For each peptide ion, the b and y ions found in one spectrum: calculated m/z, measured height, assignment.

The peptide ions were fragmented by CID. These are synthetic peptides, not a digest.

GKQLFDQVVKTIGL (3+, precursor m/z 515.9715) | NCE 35
> 186.1237 ... 1 [b2]
> 315.7129 ... 1 [y6^2+]
> 409.2138 ... 2 [b7^2+]
> 427.2664 ... 1 [b4]
> 458.7480 ... 4 [b8^2+]
> 486.7899 ... 1 [y9^2+]
> 531.3501 ... 3 [y5]
> 560.3240 ... 2 [y10^2+]
> 630.4185 ... 9 [y6]
> 679.3956 ... 5 [b12^2+]
> 680.8954 ... 1 [y12^2+]
> 707.9062 ... 100 [b13^2+]
> 729.4869 ... 2 [y7]

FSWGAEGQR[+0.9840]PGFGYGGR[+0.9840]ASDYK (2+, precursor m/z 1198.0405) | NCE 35
> 512.2351 ... 2 [y4]
> 583.2722 ... 7 [y5]
> 678.2882 ... 3 [b6]
> 828.3655 ... 2 [b16^2+]
> 854.4003 ... 6 [y8]
> 863.3682 ... 11 [b8]
> 923.9214 ... 2 [y17^2+]
> 942.4266 ... 1 [b18^2+]
> 959.4399 ... 6 [y18^2+]
> 985.9426 ... 2 [b19^2+]
> 987.9507 ... 4 [y19^2+]
> 1017.4636 ... 4 [y9]
> 1020.4534 ... 24 [b9]
> 1074.4851 ... 17 [y10]
> 1080.9904 ... 6 [y20^2+]
> 1117.5061 ... 3 [b10]
> 1124.9878 ... 2 [b21^2+]
> 1174.5276 ... 3 [b11]
> 1221.5535 ... 2 [y11]
> 1278.5750 ... 6 [y12]
> 1321.5961 ... 4 [b12]
> 1375.6277 ... 100 [y13]
> 1378.6174 ... 2 [b13]
> 1532.7129 ... 9 [y14]
> 1541.6808 ... 4 [b14]
> 1655.7238 ... 1 [b16]
> 1717.7928 ... 8 [y16]
> 1812.8088 ... 1 [b17]
> 1846.8354 ... 2 [y17]
> 1883.8459 ... 3 [b18]

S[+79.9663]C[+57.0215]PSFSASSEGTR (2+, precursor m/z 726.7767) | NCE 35
> 276.1666 ... 6 [y2]
> 318.6510 ... 2 [y6^2+]
> 328.0363 ... 54 [b2]
> 333.1881 ... 21 [y3]
> 354.1696 ... 2 [y7^2+]
> 425.0891 ... 9 [b3]
> 462.2307 ... 10 [y4]
> 471.2198 ... 4 [y9^2+]
> 512.1211 ... 10 [b4]
> 514.7358 ... 12 [y10^2+]
> 549.2627 ... 33 [y5]
> 563.2622 ... 84 [y11^2+]
> 636.2947 ... 70 [y6]
> 643.2775 ... 8 [y12^2+]
> 659.1895 ... 8 [b5]
> 707.3318 ... 32 [y7]
> 794.3639 ... 93 [y8]
> 817.2586 ... 2 [b7]
> 904.2906 ... 6 [b8]
> 941.4323 ... 29 [y9]
> 1028.4644 ... 33 [y10]
> 1120.3652 ... 6 [b10]
> 1125.5171 ... 100 [y11]
> 1177.3867 ... 3 [b11]
> 1278.4344 ... 8 [b12]

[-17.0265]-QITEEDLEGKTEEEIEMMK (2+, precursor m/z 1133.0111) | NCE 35
> 326.1711 ... 3 [b3]
> 409.1938 ... 13 [y3]
> 455.2137 ... 13 [b4]
> 538.2364 ... 19 [y4]
> 563.7668 ... 4 [b10^2+]
> 570.2516 ... 5 [y9^2+]
> 584.2562 ... 14 [b5]
> 614.2906 ... 6 [b11^2+]
> 634.2991 ... 3 [y10^2+]
> 651.3204 ... 12 [y5]
> 662.8098 ... 11 [y11^2+]
> 678.8119 ... 5 [b12^2+]
> 699.2832 ... 33 [b6]
> 727.3311 ... 8 [y12^2+]
> 743.3332 ... 10 [b13^2+]
> 780.3630 ... 19 [y6]
> 783.8731 ... 19 [y13^2+]
> 807.8545 ... 12 [b14^2+]
> 812.3672 ... 17 [b7]
> 841.3866 ... 27 [y14^2+]
> 864.3965 ... 6 [b15^2+]
> 905.9079 ... 15 [y15^2+]
> 909.4056 ... 23 [y7]
> 928.9178 ... 5 [b16^2+]
> 941.4099 ... 15 [b8]
> 970.4292 ... 18 [y16^2+]
> 994.4380 ... 5 [b17^2+]
> 998.4313 ... 18 [b9]
> 1020.9530 ... 26 [y17^2+]
> 1038.4482 ... 38 [y8]
> 1059.9583 ... 15 [b18^2+]
> 1077.4951 ... 19 [y18^2+]
> 1139.4958 ... 26 [y9]
> 1227.5740 ... 21 [b11]
> 1267.5908 ... 20 [y10]
> 1324.6123 ... 100 [y11]
> 1356.6166 ... 11 [b12]
> 1453.6549 ... 44 [y12]
> 1485.6592 ... 11 [b13]
> 1566.7390 ... 18 [y13]
> 1614.7017 ... 20 [b14]
> 1681.7659 ... 12 [y14]
> 1727.7858 ... 5 [b15]
> 1810.8085 ... 2 [y15]
> 1856.8284 ... 9 [b16]
> 1987.8689 ... 3 [b17]

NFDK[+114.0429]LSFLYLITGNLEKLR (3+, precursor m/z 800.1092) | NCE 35
> 262.1186 ... 8 [b2]
> 386.7374 ... 2 [y6^2+]
> 415.2481 ... 3 [y7^2+]
> 416.2980 ... 17 [y3]
> 465.7720 ... 9 [y8^2+]
> 483.7376 ... 1 [b7^2+]
> 522.3140 ... 10 [y9^2+]
> 540.2797 ... 2 [b8^2+]
> 578.8561 ... 7 [y10^2+]
> 619.2834 ... 13 [b4]
> 621.8113 ... 3 [b9^2+]
> 658.4246 ... 8 [y5]
> 660.3877 ... 15 [y11^2+]
> 678.3533 ... 2 [b10^2+]
> 716.9297 ... 15 [y12^2+]
> 732.3675 ... 15 [b5]
> 734.8954 ... 3 [b11^2+]
> 772.4676 ... 18 [y6]
> 785.4192 ... 1 [b12^2+]
> 790.4639 ... 3 [y13^2+]
> 813.9299 ... 3 [b13^2+]
> 819.3995 ... 4 [b6]
> 829.4890 ... 77 [y7]
> 870.9514 ... 5 [b14^2+]
> 927.4935 ... 2 [b15^2+]
> 930.5367 ... 100 [y8]
> 966.4680 ... 5 [b7]
> 992.0148 ... 1 [b16^2+]
> 1043.6207 ... 50 [y9]
> 1056.0623 ... 2 [b17^2+]
> 1079.5520 ... 10 [b8]
> 1112.6042 ... 5 [b18^2+]
> 1142.6387 ... 13 [y18^2+]
> 1156.7048 ... 19 [y10]
> 1242.6154 ... 9 [b9]
> 1319.7682 ... 9 [y11]
> 1355.6995 ... 8 [b10]
> 1432.8522 ... 2 [y12]
> 1468.7834 ... 2 [b11]

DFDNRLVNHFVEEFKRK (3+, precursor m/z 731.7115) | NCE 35
> 303.2139 ... 4 [y2]
> 354.2136 ... 4 [y5^2+]
> 418.7349 ... 4 [y6^2+]
> 431.3089 ... 4 [y3]
> 468.2691 ... 7 [y7^2+]
> 556.2676 ... 60 [b9^2+]
> 578.3773 ... 22 [y4]
> 610.3328 ... 18 [y9^2+]
> 629.8018 ... 53 [b10^2+]
> 648.2736 ... 11 [b5]
> 667.3542 ... 18 [y10^2+]
> 679.3360 ... 22 [b11^2+]
> 707.4199 ... 29 [y5]
> 716.8884 ... 11 [y11^2+]
> 743.8573 ... 27 [b12^2+]
> 761.3577 ... 7 [b6]
> 773.4304 ... 9 [y12^2+]
> 808.3786 ... 44 [b13^2+]
> 836.4625 ... 67 [y6]
> 851.4810 ... 4 [y13^2+]
> 860.4261 ... 27 [b7]
> 881.9128 ... 9 [b14^2+]
> 908.5024 ... 9 [y14^2+]
> 935.5309 ... 100 [y7]
> 945.9603 ... 11 [b15^2+]
> 966.0159 ... 4 [y15^2+]
> 974.4690 ... 60 [b8]
> 1024.0109 ... 20 [b16^2+]
> 1082.5994 ... 31 [y8]
> 1111.5280 ... 22 [b9]
> 1219.6582 ... 7 [y9]

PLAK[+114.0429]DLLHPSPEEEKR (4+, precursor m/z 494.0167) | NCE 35
> 175.1190 ... 7 [y1]
> 211.1441 ... 10 [b2]
> 216.6319 ... 7 [y3^2+]
> 230.7854 ... 1 [y5^3+]
> 262.6632 ... 1 [b4^2+]
> 281.1532 ... 2 [y4^2+]
> 282.1812 ... 6 [b3]
> 292.1470 ... 1 [y7^3+]
> 303.2139 ... 13 [y2]
> 320.1767 ... 2 [b5^2+]
> 324.4979 ... 5 [y8^3+]
> 345.6745 ... 2 [y5^2+]
> 367.2135 ... 2 [b9^3+]
> 370.1842 ... 32 [y9^3+]
> 376.7187 ... 3 [b6^2+]
> 394.2009 ... 18 [y6^2+]
> 396.2242 ... 6 [b10^3+]
> 407.8789 ... 10 [y10^3+]
> 428.5751 ... 7 [b11^3+]
> 432.2565 ... 9 [y3]
> 433.2607 ... 5 [b7^2+]
> 437.7169 ... 32 [y7^2+]
> 445.5736 ... 56 [y11^3+]
> 471.5893 ... 18 [b12^3+]
> 483.9159 ... 10 [y12^3+]
> 486.2433 ... 75 [y8^2+]
> 501.7902 ... 12 [b8^2+]
> 514.6035 ... 2 [b13^3+]
> 524.3191 ... 5 [b4]
> 550.3166 ... 5 [b9^2+]
> 554.7727 ... 15 [y9^2+]
> 557.6177 ... 2 [b14^3+]
> 561.2991 ... 14 [y4]
> 564.6285 ... 15 [y13^3+]
> 588.3076 ... 100 [y14^3+]
> 593.8326 ... 17 [b10^2+]
> 600.3160 ... 5 [b15^3+]
> 611.3148 ... 21 [y10^2+]
> 626.0023 ... 54 [y15^3+]
> 639.3461 ... 27 [b5]
> 642.3589 ... 4 [b11^2+]
> 667.8568 ... 9 [y11^2+]
> 690.3417 ... 6 [y5]
> 706.8802 ... 22 [b12^2+]
> 725.3702 ... 12 [y12^2+]
> 752.4301 ... 5 [b6]
> 771.4016 ... 15 [b13^2+]
> 787.3945 ... 14 [y6]
> 835.9229 ... 4 [b14^2+]
> 846.4392 ... 4 [y13^2+]
> 865.5142 ... 9 [b7]
> 874.4265 ... 3 [y7]
> 971.4792 ... 5 [y8]
> 1002.5731 ... 3 [b8]

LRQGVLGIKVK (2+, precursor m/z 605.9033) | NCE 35
> 246.1812 ... 7 [y2]
> 270.1924 ... 3 [b2]
> 374.2762 ... 4 [y3]
> 398.2510 ... 3 [b3]
> 419.2689 ... 2 [b8^2+]
> 455.2725 ... 2 [b4]
> 483.3164 ... 7 [b9^2+]
> 487.3603 ... 2 [y4]
> 532.8506 ... 100 [b10^2+]
> 544.3817 ... 7 [y5]
> 549.3613 ... 8 [y10^2+]
> 554.3409 ... 7 [b5]
> 657.4658 ... 3 [y6]
> 667.4250 ... 10 [b6]
> 724.4464 ... 11 [b7]
> 813.5557 ... 3 [y8]
> 837.5305 ... 49 [b8]
> 941.6143 ... 4 [y9]
> 965.6255 ... 31 [b9]
> 1064.6938 ... 9 [b10]

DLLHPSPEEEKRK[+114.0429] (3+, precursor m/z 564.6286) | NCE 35
> 229.1183 ... 4 [b2]
> 261.1557 ... 1 [y1]
> 273.1795 ... 2 [y3^2+]
> 337.7008 ... 3 [y4^2+]
> 402.2221 ... 2 [y5^2+]
> 417.2568 ... 2 [y2]
> 445.2243 ... 2 [b8^2+]
> 479.2613 ... 13 [b4]
> 515.2698 ... 14 [y7^2+]
> 545.3518 ... 13 [y3]
> 607.3122 ... 100 [y9^2+]
> 674.3944 ... 2 [y4]
> 675.8417 ... 18 [y10^2+]
> 716.3650 ... 1 [b12^2+]
> 732.3837 ... 5 [y11^2+]
> 788.9257 ... 1 [y12^2+]
> 803.4370 ... 2 [y5]
> 889.4414 ... 2 [b8]
> 1018.4840 ... 1 [b9]
> 1029.5323 ... 2 [y7]
> 1116.5643 ... 2 [y8]

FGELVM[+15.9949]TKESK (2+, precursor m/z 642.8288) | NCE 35
> 205.0972 ... 12 [b2]
> 234.1448 ... 56 [y2]
> 334.1397 ... 44 [b3]
> 363.1874 ... 25 [y3]
> 419.7206 ... 19 [y7^2+]
> 447.2238 ... 38 [b4]
> 476.2626 ... 38 [y8^2+]
> 491.2824 ... 19 [y4]
> 540.7839 ... 19 [y9^2+]
> 546.2922 ... 31 [b5]
> 569.7761 ... 62 [b10^2+]
> 592.3301 ... 50 [y5]
> 693.3276 ... 12 [b6]
> 739.3655 ... 100 [y6]
> 794.3753 ... 12 [b7]
> 838.4339 ... 81 [y7]
> 922.4703 ... 12 [b8]
> 951.5179 ... 38 [y8]
> 1051.5128 ... 81 [b9]
> 1137.5820 ... 12 [y10]
> 1138.5449 ... 38 [b10]